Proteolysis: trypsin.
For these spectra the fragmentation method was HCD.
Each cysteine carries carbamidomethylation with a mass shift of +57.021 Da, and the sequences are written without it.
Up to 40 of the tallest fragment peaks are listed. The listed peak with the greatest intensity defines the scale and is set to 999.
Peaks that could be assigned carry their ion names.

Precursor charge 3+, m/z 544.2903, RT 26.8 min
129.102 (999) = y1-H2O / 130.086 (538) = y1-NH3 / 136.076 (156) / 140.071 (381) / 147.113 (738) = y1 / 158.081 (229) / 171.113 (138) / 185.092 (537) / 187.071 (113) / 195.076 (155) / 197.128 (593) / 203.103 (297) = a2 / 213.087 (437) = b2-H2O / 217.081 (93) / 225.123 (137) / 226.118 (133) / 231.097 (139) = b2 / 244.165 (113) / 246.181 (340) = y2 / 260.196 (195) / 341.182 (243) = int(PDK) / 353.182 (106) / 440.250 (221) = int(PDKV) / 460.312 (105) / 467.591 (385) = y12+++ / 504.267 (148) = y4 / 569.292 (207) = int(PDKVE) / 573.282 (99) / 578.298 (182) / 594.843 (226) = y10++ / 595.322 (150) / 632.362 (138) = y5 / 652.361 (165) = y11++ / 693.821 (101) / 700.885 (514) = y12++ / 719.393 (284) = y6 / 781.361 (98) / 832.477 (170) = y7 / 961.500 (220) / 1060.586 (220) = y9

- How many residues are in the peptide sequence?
  The peptide is 14 residues long.

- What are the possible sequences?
  - ETPDKVELSKEEVK	almost certain